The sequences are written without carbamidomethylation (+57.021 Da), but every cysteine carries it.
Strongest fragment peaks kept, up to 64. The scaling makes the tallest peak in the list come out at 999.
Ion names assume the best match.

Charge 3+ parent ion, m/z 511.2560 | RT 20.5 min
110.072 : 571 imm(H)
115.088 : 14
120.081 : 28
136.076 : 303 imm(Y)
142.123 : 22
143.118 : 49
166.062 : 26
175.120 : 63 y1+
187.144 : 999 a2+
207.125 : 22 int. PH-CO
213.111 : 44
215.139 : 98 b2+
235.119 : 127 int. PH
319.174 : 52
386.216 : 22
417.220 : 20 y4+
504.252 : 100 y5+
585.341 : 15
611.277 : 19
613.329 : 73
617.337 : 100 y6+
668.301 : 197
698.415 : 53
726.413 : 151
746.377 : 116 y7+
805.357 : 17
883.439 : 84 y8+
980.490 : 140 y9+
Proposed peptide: TLSSYPHELSGGQR (secure)
Mass error: +2.3 ppm | Matched intensity: 78% | From protein: ABC transporter (MLI01_02760, A0A4Y4B0V5) | Order not fixed by the main ion series: T1-L2, S3-Y5, G11-Q13

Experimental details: Source species: Microbacterium sp. Sample details: strain: HG3. Protease used: trypsin. Source instrument: Q Exactive HF.